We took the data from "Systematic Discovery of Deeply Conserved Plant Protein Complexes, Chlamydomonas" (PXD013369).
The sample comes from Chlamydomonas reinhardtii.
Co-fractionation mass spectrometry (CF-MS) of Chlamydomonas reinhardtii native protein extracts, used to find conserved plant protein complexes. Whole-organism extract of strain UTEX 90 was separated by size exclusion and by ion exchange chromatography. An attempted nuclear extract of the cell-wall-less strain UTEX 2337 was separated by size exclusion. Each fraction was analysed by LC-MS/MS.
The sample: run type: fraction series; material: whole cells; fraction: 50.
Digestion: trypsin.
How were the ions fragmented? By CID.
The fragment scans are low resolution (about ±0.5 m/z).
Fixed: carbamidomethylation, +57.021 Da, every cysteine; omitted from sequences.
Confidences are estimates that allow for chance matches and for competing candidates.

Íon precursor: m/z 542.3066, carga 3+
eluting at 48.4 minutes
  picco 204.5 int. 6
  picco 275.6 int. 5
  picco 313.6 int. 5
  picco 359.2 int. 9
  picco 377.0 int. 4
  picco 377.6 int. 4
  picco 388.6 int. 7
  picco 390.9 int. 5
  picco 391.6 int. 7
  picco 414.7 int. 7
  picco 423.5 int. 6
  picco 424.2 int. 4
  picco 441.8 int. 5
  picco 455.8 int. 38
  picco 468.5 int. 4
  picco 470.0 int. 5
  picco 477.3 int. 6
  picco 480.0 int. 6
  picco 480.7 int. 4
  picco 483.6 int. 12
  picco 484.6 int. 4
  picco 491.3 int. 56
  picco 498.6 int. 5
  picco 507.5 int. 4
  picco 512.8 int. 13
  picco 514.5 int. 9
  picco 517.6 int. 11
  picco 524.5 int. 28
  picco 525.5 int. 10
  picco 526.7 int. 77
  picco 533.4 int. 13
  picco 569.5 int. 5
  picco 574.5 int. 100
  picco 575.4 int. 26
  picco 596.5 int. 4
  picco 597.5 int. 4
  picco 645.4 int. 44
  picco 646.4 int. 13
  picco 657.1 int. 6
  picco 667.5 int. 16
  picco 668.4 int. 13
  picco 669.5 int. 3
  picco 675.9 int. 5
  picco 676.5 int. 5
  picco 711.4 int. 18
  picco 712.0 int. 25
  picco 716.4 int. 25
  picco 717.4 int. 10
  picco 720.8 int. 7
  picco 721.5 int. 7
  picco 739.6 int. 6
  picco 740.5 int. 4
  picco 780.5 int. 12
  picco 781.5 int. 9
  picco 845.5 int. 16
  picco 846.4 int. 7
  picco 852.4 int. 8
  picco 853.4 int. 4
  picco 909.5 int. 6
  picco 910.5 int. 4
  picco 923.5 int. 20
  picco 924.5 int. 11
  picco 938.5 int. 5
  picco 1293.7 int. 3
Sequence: ALKPAWIEAAGELAGK
Match confidence: 0.99
Modifications: none
Elemental formula: C75H121N19O21
Error: -0.3 ppm
Matched intensity: 57%
Cleavages seen: 8 of 15
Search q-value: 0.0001
Protein match: protein disulfide-isomerase (CHLRE_07g328150v5, A8IHI1)
Peak labels: [(390.9, "b7^2"), (423.5, "y9^2"), (480.0, "y10^2"), (491.3, "b9^2"), (517.6, "b10-H2O^2"), (526.7, "b10^2"), (574.5, "y6"), (575.4, "y6 13C"), (645.4, "y7"), (646.4, "y7 13C"), (657.1, "y13^2"), (667.5, "b6"), (675.9, "b13^2"), (711.4, "b14^2"), (716.4, "y8"), (717.4, "y8 13C"), (780.5, "b7"), (845.5, "y9"), (846.4, "y9 13C"), (909.5, "b8"), (910.5, "b8 13C")]